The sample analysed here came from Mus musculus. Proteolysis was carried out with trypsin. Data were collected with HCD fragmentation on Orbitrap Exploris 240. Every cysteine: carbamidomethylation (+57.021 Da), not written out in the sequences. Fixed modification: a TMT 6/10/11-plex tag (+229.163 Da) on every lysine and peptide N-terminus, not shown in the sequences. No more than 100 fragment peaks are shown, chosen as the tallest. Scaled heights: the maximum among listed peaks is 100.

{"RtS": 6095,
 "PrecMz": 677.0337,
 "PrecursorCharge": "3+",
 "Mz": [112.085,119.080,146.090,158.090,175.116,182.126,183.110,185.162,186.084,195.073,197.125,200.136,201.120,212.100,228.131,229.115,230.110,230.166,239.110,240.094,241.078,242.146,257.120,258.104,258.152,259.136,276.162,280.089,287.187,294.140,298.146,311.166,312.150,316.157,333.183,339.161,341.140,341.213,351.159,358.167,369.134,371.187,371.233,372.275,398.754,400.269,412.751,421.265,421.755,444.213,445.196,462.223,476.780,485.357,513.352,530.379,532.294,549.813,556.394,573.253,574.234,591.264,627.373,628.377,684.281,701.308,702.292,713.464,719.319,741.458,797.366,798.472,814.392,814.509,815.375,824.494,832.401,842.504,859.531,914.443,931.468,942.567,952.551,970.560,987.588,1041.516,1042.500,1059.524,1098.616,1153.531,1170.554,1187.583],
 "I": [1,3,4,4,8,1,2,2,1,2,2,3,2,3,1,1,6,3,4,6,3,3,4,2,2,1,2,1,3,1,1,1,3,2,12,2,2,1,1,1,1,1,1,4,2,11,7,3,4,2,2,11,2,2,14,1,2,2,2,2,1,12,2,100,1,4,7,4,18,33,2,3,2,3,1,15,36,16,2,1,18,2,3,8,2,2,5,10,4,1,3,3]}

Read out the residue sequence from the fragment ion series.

The uncharged mass of the precursor at m/z 677.0337 (3+) is 2028.079 Da.

y-ion series, C-terminus onward, starting at 19.018 (water plus a proton):
y1 175.116: +156.098 = R
y2 276.162: +101.046 = T
y3 333.183: +57.021 = G
y4 462.223: +129.040 = E
y5 591.264: +129.041 = E
y6 719.319: +128.055 = Q
y7 832.401: +113.082 = L/I
y8 931.468: +99.067 = V
y9 1059.524: +128.056 = Q
y10 1187.583: +128.059 = Q
Delta (MH+ - last y): 841.50 = a stretch of undetermined residues

In the b series, reading runs from the N-terminus and begins at a proton (1.007):
b1 287.187: +286.180 = G with the terminal +229.16
b2 400.269: +113.082 = L/I
b3 513.352: +113.083 = L/I
b4 628.377: +115.025 = D
b5 741.458: +113.081 = L/I
b6 842.504: +101.046 = T
b7 970.560: +128.056 = Q
b8 1098.616: +128.056 = Q

The peptide GLLDLTQQVLQEEGTR is the match, with a theoretical mass of 2028.105 Da. The ladders do not distinguish L from I.

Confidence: very strong
Peak annotations: y(1) +R = 175.116; y(2) +T = 276.162; y(3) +G = 333.183; y(4) +E = 462.223; y(5) +E = 591.264; y(6) +Q = 719.319; y(7) +L = 832.401; y(8) +V = 931.468; y(9) +Q = 1059.524; y(10) +Q = 1187.583; b(1) +G = 287.187; b(2) +L = 400.269; b(3) +L = 513.352; b(4) +D = 628.377; b(5) +L = 741.458; b(6) +T = 842.504; b(7) +Q = 970.560; b(8) +Q = 1098.616; y(1)-NH3 = 158.090; y(2)-H2O = 258.152; y(2)-NH3 = 259.136; y(3)-NH3 = 316.157; y(4)-H2O = 444.213; y(4)-NH3 = 445.196; y(5)-H2O = 573.253; y(5)-NH3 = 574.234; y(6)-H2O = 701.308; y(6)-NH3 = 702.292; y(6)-H2O++ = 351.159; y(7)-H2O = 814.392; y(7)-NH3 = 815.375; y(8)-NH3 = 914.443; y(9)-H2O = 1041.516; y(9)-NH3 = 1042.500; y(10)-NH3 = 1170.554; b(6)-H2O = 824.494; b(7)-H2O = 952.551; a(2) = 372.275; a(3) = 485.357; a(5) = 713.464; a(6) = 814.509; a(7) = 942.567; int. QV-CO = 200.136; int. LD-CO = 201.120; int. TQ-H2O = 212.100; int. QV = 228.131; int. LD = 229.115; int. TQ = 230.110; int. QE-H2O = 240.094; int. LQ = 242.146; int. QQ = 257.120; int. QE = 258.104; int. QVL = 341.213; int. TQQ = 358.167; int. LQE = 371.187; immonium R-NH3 = 112.085; tag ion = 230.166